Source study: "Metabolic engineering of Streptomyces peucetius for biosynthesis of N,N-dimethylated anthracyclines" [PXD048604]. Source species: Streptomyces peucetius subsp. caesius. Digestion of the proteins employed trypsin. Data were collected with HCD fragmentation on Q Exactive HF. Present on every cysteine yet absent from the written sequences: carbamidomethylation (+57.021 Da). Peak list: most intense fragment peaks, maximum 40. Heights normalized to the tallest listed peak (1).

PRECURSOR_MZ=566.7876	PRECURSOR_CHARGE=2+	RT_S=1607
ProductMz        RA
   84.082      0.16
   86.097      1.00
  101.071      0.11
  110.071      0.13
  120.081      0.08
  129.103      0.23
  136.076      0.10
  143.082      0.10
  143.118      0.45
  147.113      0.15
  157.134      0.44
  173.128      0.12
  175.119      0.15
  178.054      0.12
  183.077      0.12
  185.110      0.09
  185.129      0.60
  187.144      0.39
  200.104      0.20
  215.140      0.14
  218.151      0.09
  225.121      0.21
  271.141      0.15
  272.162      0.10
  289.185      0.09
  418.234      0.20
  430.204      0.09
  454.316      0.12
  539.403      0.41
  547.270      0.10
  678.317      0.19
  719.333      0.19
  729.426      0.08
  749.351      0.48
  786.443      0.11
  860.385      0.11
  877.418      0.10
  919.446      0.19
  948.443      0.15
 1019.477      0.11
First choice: IAAQAMEEAAK [near certain, 99%]
Mods: none
Chemical formula: C47H81N13O17S
Theoretical neutral mass: 1131.5594 Da
Precursor error: +1.1 ppm
Bonds covered: 10 of 10
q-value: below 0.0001
From protein: Methionine aminopeptidase (map, A0ABY6I483)
Organism: Streptomyces peucetius
Neutral mass: 1131.561 Da
Order not fixed by the main ion series: none
Interpreted peaks:
imm K-NH3: 84.082
imm L/I: 86.097
imm Q: 101.071
y1-H2O: 129.103
internal AA: 143.082
y1: 147.113
a2: 157.134
b2: 185.129
internal AQ: 200.104
y2: 218.151
internal AAQ: 271.141
y3-NH3: 272.162
y3: 289.185
y4: 418.234
y8-H2O++: 430.204
y5: 547.270
y6: 678.317
y7: 749.351
y8-NH3: 860.385
y8: 877.418
y9: 948.443
y10: 1019.477